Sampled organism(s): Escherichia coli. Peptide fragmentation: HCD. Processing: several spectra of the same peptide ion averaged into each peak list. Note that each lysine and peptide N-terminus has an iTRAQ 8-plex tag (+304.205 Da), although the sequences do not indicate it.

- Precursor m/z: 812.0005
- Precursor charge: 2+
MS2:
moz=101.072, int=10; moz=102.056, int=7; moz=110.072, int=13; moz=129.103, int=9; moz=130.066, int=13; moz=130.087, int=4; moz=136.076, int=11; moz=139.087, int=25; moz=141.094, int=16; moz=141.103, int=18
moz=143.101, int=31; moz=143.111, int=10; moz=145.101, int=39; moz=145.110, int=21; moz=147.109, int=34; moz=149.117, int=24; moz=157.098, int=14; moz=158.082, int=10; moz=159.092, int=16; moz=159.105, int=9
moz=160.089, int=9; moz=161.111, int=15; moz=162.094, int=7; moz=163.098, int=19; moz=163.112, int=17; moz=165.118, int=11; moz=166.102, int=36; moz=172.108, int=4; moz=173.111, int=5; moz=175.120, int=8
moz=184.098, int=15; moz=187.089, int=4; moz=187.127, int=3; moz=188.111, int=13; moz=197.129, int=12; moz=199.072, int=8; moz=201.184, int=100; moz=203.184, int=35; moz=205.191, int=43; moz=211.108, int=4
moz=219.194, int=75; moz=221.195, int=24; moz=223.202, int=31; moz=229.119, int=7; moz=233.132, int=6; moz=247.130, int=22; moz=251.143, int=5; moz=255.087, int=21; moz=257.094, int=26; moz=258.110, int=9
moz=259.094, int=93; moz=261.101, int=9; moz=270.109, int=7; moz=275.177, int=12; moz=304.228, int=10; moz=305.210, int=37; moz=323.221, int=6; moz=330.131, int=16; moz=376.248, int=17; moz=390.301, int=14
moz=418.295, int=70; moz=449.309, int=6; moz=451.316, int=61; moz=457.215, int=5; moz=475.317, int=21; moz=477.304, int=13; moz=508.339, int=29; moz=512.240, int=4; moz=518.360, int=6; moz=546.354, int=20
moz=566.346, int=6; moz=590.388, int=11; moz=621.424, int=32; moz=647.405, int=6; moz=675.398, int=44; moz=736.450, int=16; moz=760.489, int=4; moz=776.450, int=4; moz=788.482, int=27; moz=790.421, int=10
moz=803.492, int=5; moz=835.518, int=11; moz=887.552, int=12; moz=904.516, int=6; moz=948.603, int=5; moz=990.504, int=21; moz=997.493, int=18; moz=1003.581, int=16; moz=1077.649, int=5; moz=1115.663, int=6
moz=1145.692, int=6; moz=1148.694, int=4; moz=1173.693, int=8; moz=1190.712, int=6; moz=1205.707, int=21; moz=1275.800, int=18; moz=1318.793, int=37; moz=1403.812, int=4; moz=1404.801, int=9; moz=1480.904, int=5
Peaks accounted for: 451.316: y1, 508.339: y2, 621.424: y3, 736.450: y4, 835.518: y5, 948.603: y6, 1077.649: y7, 1148.694: y8, 1205.707: y9, 418.295: b1, 475.317: b2, 546.354: b3, 675.398: b4, 788.482: b5, 887.552: b6, 1115.663: b8, 390.301: a1, 518.360: a3, 647.405: a4, 760.489: a5, 803.492: p-NH3^2, 258.110: internal GAE, 102.056: E immonium, 305.210: whole tag
Match: LGAEIVDLGK, high
Molecular formula: C59[13C]14H127N17[15N]2O21
Calculated mass: 1621.9864 Da
Backbone bonds with an ion: 9 of 9
Protein: Dual-action ribosomal maturation protein DarP (darP, P0A8X0)
Organism: Escherichia coli
Residues the ladder does not order: none